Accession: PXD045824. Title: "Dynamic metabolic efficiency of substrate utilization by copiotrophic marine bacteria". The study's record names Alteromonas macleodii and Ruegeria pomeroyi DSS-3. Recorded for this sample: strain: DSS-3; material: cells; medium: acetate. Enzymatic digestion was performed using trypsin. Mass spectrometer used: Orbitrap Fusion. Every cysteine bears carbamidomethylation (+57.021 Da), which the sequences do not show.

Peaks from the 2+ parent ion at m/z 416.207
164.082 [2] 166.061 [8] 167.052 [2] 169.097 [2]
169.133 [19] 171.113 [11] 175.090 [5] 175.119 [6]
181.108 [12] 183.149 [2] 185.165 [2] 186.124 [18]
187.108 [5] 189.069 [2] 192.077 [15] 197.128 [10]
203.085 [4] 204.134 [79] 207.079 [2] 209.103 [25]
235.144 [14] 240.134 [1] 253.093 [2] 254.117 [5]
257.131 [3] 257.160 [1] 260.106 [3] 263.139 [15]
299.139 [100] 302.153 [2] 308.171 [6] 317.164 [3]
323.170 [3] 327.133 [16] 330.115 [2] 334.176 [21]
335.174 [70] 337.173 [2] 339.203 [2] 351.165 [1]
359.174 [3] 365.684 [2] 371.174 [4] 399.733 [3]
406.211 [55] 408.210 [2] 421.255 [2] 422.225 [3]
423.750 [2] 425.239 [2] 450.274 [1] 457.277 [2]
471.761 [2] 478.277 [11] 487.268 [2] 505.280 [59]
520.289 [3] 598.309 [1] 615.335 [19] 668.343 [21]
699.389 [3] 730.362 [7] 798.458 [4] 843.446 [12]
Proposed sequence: YYVAMGK
Match confidence: very high
Calculated monoisotopic mass: 830.3997 Da
Matched intensity: 69%
Cleavages seen: 5 of 6
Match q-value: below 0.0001
Ion assignments: 299.14: a2, 204.13: y2, 335.17: y3, 505.28: y5, 406.21: y4, 334.18: int. YVA, 668.34: y6, 186.12: y2-H2O, 327.13: b2, 263.14: int. YV, 235.14: int. YV-CO, 171.11: int. VA, 175.09: int. AM-CO, 187.11: y2-NH3, 203.09: int. AM, 359.17: int. VAMG, 317.16: y3-H2O, 260.11: int. AMG, 302.15: int. VAM, 189.07: int. MG